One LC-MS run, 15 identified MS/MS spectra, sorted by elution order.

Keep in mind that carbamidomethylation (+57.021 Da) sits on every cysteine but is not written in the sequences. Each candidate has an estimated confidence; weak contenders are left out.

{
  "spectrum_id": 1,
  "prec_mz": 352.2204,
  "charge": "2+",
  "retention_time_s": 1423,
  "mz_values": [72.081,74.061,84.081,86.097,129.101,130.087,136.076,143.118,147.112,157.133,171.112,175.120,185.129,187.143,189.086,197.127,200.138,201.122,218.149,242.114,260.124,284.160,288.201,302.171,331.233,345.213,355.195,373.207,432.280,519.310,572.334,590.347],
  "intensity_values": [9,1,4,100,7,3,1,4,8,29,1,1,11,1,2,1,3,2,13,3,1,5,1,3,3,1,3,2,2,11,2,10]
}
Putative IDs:
- LASTIAK 0.99
Labelled peaks: y1 = 147.112 | y2 = 218.149 | y3 = 331.233 | y4 = 432.280 | y5 = 519.310 | y6 = 590.347 | b2 = 185.129 | b4 = 373.207 | y1-H2O = 129.101 | y1-NH3 = 130.087 | y2-H2O = 200.138 | y2-NH3 = 201.122 | y6-H2O = 572.334 | b4-H2O = 355.195 | a2 = 157.133 | a4 = 345.213 | internal ST = 189.086 | internal AST-H2O = 242.114 | internal AST = 260.124 | internal STI-H2O = 284.160 | internal STI = 302.171 | immonium T = 74.061 | immonium K-NH3 = 84.081 | immonium L/I = 86.097

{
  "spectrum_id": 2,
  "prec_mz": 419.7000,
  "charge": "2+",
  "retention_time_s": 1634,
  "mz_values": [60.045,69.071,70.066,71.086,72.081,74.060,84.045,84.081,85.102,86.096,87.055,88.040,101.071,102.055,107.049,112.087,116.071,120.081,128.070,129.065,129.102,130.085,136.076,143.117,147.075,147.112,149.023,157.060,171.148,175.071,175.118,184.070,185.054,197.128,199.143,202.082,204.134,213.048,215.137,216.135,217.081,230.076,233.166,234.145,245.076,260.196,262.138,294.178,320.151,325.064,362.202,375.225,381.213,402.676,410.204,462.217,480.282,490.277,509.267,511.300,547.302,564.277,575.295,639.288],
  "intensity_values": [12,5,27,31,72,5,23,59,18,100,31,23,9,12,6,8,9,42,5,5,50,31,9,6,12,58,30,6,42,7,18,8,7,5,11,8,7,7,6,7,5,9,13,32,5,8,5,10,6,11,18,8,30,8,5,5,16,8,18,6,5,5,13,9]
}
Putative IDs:
- NDEVFSK 0.99
Labelled peaks: y1 = 147.112 | y2 = 234.145 | y3 = 381.213 | y4 = 480.282 | b2 = 230.076 | y1-H2O = 129.102 | y1-NH3 = 130.085 | y2-H2O = 216.135 | b2-NH3 = 213.048 | a1 = 87.055 | a2 = 202.082 | immonium S = 60.045 | immonium V = 72.081 | immonium E-H2O = 84.045 | immonium K-NH3 = 84.081 | immonium D = 88.040 | immonium E = 102.055 | immonium F = 120.081

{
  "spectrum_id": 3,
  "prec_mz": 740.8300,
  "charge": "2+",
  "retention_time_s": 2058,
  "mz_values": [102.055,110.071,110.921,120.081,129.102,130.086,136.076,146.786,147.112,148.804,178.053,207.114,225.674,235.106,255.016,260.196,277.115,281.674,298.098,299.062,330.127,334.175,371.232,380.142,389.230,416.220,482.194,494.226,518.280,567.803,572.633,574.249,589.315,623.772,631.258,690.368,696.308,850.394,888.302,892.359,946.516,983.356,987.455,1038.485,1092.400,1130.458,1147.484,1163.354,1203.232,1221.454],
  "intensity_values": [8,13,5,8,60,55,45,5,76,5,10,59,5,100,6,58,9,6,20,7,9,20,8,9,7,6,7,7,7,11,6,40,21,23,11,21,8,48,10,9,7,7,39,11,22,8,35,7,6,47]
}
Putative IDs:
- AYVCHCTAEEIK 0.99
Labelled peaks: y1 = 147.112 | y2 = 260.196 | y4 = 518.280 | y5 = 589.315 | y6 = 690.368 | y7 = 850.394 | y8 = 987.455 | y8++ = 494.226 | y9 = 1147.484 | y9++ = 574.249 | y10++ = 623.772 | b2 = 235.106 | b3 = 334.175 | b5 = 631.258 | b8++ = 482.194 | b10 = 1221.454 | y1-H2O = 129.102 | y1-NH3 = 130.086 | y3-H2O = 371.232 | y9-NH3 = 1130.458 | y11-H2O++ = 696.308 | a2 = 207.114 | internal CH = 298.098 | internal AEE = 330.127 | immonium E = 102.055 | immonium H = 110.071 | immonium Y = 136.076

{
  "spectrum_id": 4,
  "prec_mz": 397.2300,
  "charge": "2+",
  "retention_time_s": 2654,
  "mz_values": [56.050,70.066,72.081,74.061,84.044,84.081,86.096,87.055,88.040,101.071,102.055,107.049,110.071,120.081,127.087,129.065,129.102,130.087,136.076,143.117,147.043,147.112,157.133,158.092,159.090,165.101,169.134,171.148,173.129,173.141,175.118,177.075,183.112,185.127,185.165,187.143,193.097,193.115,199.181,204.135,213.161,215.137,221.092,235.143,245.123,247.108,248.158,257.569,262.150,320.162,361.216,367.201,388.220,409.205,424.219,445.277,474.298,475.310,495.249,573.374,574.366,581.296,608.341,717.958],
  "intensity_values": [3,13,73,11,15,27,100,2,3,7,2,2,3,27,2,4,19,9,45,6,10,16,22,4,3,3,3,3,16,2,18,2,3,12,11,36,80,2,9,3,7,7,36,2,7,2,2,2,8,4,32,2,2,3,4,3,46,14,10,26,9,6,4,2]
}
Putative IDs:
- GYVLVSR 0.98
Labelled peaks: y1 = 175.118 | y2 = 262.150 | y3 = 361.216 | y4 = 474.298 | y5 = 573.374 | b2 = 221.092 | b3 = 320.162 | y1-NH3 = 158.092 | y2-NH3 = 245.123 | a2 = 193.097 | parent-H2O++ = 388.220 | internal VL-CO = 185.165 | internal VL = 213.161 | immonium V = 72.081 | immonium L/I = 86.096 | immonium Y = 136.076

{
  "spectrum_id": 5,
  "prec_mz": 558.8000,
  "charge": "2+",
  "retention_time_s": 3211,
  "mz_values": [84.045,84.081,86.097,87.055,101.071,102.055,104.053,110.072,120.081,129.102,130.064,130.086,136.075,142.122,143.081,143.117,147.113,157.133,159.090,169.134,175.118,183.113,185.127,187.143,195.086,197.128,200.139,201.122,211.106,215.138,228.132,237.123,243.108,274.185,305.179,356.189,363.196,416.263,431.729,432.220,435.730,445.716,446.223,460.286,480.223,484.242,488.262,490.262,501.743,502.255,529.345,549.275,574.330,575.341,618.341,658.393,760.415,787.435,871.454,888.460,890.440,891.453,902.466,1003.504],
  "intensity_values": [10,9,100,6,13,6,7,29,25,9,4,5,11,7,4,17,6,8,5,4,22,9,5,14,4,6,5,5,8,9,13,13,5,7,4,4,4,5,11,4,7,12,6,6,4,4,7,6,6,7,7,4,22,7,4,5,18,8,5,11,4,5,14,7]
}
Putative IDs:
- LTDEEIQLR 0.90
Labelled peaks: y1 = 175.118 | y3 = 416.263 | y4 = 529.345 | y5 = 658.393 | y6 = 787.435 | y7 = 902.466 | y8 = 1003.504 | y8++ = 502.255 | b2 = 215.138 | b2-H2O = 197.128 | a2 = 187.143 | immonium E-H2O = 84.045 | immonium L/I = 86.097 | immonium Q = 101.071 | immonium E = 102.055

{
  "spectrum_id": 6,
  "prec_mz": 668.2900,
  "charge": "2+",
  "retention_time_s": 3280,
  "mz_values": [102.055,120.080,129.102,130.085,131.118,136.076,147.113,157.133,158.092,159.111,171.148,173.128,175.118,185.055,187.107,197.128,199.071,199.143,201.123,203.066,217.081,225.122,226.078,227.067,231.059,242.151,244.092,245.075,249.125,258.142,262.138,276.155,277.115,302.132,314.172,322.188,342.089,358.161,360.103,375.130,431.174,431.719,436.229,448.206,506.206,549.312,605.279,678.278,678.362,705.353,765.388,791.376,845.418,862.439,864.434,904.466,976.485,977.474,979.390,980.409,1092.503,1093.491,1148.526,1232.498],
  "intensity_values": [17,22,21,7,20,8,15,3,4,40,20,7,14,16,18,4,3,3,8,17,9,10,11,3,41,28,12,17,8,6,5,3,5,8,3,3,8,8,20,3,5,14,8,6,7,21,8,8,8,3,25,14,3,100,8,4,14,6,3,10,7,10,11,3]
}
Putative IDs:
- DDENPSELNFR 0.99
Labelled peaks: y1 = 175.118 | y2 = 322.188 | y3 = 436.229 | y4 = 549.312 | y5 = 678.362 | y6 = 765.388 | y7 = 862.439 | y7++ = 431.719 | y8 = 976.485 | b2 = 231.059 | b3 = 360.103 | y1-NH3 = 158.092 | y7-NH3 = 845.418 | b3-H2O = 342.089 | a2 = 203.066 | internal SE-H2O = 199.071 | internal SE = 217.081 | internal DE-H2O = 227.067 | internal EN = 244.092 | internal DE = 245.075 | immonium E = 102.055 | immonium F = 120.080

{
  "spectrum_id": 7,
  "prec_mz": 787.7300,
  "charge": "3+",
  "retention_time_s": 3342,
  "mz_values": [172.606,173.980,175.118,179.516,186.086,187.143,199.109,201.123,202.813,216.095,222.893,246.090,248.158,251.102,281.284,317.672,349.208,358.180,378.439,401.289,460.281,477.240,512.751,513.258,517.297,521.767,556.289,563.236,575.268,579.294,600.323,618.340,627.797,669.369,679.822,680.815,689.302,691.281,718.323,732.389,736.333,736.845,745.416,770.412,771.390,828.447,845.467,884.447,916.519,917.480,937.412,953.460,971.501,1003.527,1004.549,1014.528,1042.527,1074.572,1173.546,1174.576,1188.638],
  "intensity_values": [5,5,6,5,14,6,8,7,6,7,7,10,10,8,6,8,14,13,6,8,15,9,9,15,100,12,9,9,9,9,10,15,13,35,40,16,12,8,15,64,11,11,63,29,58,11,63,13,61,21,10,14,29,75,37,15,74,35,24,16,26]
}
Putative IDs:
- SNRPTITGGSAMNASALNTPATTK 0.99
Labelled peaks: y2 = 248.158 | y3 = 349.208 | y5 = 517.297 | y6 = 618.340 | y7 = 732.389 | y8 = 845.467 | y9 = 916.519 | y10 = 1003.527 | y11 = 1074.572 | y12 = 1188.638 | b3 = 358.180 | b5 = 556.289 | b6 = 669.369 | b7 = 770.412 | b9 = 884.447 | b10 = 971.501 | b11 = 1042.527 | b11++ = 521.767 | b12 = 1173.546 | b14++ = 679.822 | y8-NH3 = 828.447 | b10-H2O++ = 477.240 | b11-NH3++ = 513.258 | a11 = 1014.528 | internal NA = 186.086 | internal PT = 199.109 | internal NT = 216.095 | internal MN = 246.090

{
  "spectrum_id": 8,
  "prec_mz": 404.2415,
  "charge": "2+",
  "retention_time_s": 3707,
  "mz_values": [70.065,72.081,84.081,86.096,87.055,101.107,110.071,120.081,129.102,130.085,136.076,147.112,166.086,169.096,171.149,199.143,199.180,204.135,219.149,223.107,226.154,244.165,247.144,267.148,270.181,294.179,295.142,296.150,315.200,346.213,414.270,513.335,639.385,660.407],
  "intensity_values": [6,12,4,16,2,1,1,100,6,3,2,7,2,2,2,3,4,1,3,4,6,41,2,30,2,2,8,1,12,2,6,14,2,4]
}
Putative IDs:
- FFVVAPK 0.99
Labelled peaks: y1 = 147.112 | y2 = 244.165 | y3 = 315.200 | y4 = 414.270 | y5 = 513.335 | y6 = 660.407 | b2 = 295.142 | y1-H2O = 129.102 | y1-NH3 = 130.085 | y2-H2O = 226.154 | a2 = 267.148 | internal AP = 169.096 | internal VV-CO = 171.149 | internal VV = 199.143 | internal FV-CO = 219.149 | internal FV = 247.144 | internal VVA = 270.181 | internal FVV = 346.213 | immonium P = 70.065 | immonium V = 72.081 | immonium K-NH3 = 84.081 | immonium K = 101.107 | immonium F = 120.081

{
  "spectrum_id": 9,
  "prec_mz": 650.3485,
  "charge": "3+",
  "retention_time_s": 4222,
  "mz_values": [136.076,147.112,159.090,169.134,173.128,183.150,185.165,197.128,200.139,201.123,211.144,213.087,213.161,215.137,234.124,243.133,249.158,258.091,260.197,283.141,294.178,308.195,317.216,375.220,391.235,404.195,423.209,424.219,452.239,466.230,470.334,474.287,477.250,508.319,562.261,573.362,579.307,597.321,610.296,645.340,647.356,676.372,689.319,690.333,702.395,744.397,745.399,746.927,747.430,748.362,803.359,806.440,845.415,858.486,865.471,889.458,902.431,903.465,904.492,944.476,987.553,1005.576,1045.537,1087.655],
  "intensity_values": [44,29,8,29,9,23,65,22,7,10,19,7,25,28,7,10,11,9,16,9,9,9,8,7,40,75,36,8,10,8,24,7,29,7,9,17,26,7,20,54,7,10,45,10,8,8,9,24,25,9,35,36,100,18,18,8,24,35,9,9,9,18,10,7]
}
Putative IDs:
- EKEPLPPITVPVSSAPCK 0.90
Labelled peaks: y1 = 147.112 | y3 = 404.195 | y5 = 562.261 | y7 = 748.362 | y8 = 845.415 | y8++ = 423.209 | y9 = 944.476 | y10 = 1045.537 | b5 = 597.321 | b4-H2O = 466.230 | b5-H2O = 579.307 | b6-H2O = 676.372 | b9-H2O = 987.553 | internal PLP = 308.195

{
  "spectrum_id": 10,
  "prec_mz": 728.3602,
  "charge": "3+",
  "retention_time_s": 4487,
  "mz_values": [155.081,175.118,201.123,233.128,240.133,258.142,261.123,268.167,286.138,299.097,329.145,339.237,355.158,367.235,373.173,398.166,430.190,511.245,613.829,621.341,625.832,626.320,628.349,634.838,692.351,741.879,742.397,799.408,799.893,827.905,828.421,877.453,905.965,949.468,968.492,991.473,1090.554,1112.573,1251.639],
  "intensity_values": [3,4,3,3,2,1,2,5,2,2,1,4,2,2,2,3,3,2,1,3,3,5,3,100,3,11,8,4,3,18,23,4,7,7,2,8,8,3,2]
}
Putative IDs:
- GDLSGVGDVDPYYTVSLNRR 0.90
Labelled peaks: y1 = 175.118 | y10++ = 634.838 | y11++ = 692.351 | y12++ = 741.879 | y13++ = 799.408 | y14++ = 827.905 | y15++ = 877.453 | y16++ = 905.965 | y17++ = 949.468 | b3 = 286.138 | b4 = 373.173 | b5 = 430.190 | y5-NH3 = 628.349 | y10-NH3 = 1251.639 | y10-H2O++ = 625.832 | y10-NH3++ = 626.320 | b4-H2O = 355.158 | b6-H2O = 511.245 | a3 = 258.142 | internal LS = 201.123 | internal PY-CO = 233.128 | internal PY = 261.123 | internal GVGD = 329.145

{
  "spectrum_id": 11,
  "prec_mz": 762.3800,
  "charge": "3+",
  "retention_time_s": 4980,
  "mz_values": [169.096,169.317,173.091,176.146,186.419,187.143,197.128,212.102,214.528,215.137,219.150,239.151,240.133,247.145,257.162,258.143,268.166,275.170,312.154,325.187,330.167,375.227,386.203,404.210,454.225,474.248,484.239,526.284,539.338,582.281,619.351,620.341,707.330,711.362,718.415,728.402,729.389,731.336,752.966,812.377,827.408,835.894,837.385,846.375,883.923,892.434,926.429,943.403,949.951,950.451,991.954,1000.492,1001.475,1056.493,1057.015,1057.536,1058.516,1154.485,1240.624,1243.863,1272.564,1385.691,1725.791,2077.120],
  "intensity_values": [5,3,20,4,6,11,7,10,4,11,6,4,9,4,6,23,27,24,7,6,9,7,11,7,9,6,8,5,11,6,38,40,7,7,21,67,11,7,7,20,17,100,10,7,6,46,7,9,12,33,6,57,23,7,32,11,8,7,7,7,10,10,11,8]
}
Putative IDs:
- ATLTDLPERWENMPNLEQK 0.90
Labelled peaks: y2 = 275.170 | y3 = 404.210 | y13++ = 835.894 | y14++ = 892.434 | y15++ = 949.951 | y17++ = 1057.015 | b2 = 173.091 | y2-NH3 = 258.143 | y3-H2O = 386.203 | y6-NH3 = 711.362 | y14-NH3++ = 883.923 | y16-NH3++ = 991.954 | b3-H2O = 268.166 | b5-H2O = 484.239 | internal TL-CO = 187.143 | internal TL-H2O = 197.128 | internal PN = 212.102 | internal TL = 215.137 | internal LTD-H2O = 312.154 | internal PNL = 325.187 | internal LTD = 330.167 | internal PNLE = 454.225 | internal PNLEQ = 582.281

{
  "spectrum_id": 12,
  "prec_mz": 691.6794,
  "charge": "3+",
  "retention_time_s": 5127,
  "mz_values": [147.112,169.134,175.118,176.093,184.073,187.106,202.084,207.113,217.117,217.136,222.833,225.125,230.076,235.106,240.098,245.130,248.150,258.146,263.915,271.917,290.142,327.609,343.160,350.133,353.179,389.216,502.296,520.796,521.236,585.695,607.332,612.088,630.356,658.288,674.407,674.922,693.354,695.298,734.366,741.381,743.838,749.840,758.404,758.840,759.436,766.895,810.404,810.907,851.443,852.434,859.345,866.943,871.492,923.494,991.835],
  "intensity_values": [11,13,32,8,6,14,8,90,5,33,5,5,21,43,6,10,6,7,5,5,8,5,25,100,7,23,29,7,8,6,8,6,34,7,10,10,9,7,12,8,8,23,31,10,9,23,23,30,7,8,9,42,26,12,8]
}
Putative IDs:
- IMVGSNLDDEQLQQIVDR 0.90
Labelled peaks: y1 = 175.118 | y2 = 290.142 | y3 = 389.216 | y4 = 502.296 | y5 = 630.356 | y6 = 758.404 | y7 = 871.492 | b2 = 245.130 | y6-NH3 = 741.381 | a2 = 217.136 | internal NLD = 343.160

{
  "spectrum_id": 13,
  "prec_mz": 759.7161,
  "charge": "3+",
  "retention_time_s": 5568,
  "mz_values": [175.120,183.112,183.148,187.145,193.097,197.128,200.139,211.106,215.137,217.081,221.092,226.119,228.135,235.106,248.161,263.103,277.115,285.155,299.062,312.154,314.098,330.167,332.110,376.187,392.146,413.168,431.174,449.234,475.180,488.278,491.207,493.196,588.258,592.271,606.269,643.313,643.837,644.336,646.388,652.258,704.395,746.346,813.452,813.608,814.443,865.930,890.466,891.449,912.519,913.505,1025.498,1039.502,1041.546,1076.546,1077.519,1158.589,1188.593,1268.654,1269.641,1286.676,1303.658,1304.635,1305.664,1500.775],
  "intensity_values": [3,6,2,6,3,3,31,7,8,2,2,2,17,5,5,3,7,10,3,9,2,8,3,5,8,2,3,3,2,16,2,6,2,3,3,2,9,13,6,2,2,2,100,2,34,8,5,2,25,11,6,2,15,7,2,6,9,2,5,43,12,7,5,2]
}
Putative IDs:
- NLGYVDDTLPLWEDRLETK 0.90
Labelled peaks: y2 = 248.161 | y5 = 646.388 | y7 = 890.466 | y8 = 1076.546 | y10 = 1286.676 | y10++ = 643.837 | y14++ = 865.930 | y17++ = 1025.498 | b2 = 228.135 | b3 = 285.155 | y10-H2O = 1268.654 | y10-NH3 = 1269.641 | b2-NH3 = 211.106 | a2 = 200.139 | internal DTL-H2O = 312.154 | internal DDT-H2O = 314.098 | internal DTL = 330.167 | internal DDT = 332.110 | internal YVDD = 493.196 | y10++ 13C = 644.336

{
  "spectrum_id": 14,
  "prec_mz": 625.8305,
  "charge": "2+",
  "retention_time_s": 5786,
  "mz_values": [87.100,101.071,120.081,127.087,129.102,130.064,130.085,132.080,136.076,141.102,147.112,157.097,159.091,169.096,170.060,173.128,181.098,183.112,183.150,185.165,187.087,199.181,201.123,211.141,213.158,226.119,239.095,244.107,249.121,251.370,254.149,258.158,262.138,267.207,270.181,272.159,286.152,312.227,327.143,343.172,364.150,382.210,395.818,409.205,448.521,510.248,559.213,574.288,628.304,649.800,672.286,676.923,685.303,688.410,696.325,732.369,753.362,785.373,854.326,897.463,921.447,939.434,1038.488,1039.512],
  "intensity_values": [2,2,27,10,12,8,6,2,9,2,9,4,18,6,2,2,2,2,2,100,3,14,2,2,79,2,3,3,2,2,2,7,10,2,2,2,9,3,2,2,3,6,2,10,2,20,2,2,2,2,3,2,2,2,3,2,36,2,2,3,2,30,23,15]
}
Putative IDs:
- VIVWGWTFDK 0.99
Labelled peaks: y1 = 147.112 | y2 = 262.138 | y3 = 409.205 | y4 = 510.248 | y5 = 696.325 | y6 = 753.362 | y7 = 939.434 | y8 = 1038.488 | b2 = 213.158 | b3 = 312.227 | y1-H2O = 129.102 | y1-NH3 = 130.085 | a2 = 185.165 | internal WG = 244.107 | internal TF = 249.121 | internal VW-CO = 258.158 | internal VW = 286.152 | internal VWG = 343.172 | internal TFD = 364.150 | immonium F = 120.081 | immonium W = 159.091

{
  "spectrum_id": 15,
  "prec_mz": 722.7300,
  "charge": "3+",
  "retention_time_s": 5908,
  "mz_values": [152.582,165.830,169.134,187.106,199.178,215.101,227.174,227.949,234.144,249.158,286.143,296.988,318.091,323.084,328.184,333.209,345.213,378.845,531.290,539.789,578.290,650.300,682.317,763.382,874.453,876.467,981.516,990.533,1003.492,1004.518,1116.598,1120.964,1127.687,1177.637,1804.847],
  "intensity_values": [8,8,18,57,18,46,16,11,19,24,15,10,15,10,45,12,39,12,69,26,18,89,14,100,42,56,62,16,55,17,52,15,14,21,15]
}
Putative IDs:
- IDGIKPLDEPVLLLSDDVSK 0.90
Labelled peaks: y2 = 234.144 | y3 = 333.209 | y6 = 650.300 | y7 = 763.382 | y8 = 876.467 | b3 = 286.143 | b9 = 981.516 | b10++ = 539.789 | b11 = 1177.637 | internal SDD = 318.091

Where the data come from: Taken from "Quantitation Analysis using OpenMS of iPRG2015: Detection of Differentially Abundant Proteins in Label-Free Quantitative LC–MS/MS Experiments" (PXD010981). organism=Saccharomyces cerevisiae. Conditions of this sample: strain: S288c (ATCC 204508); material: tryptic digest of whole cells with spiked-in protein digests; spike-in mixture: sample 1. Digestion: trypsin. Measured on Q Exactive (HCD).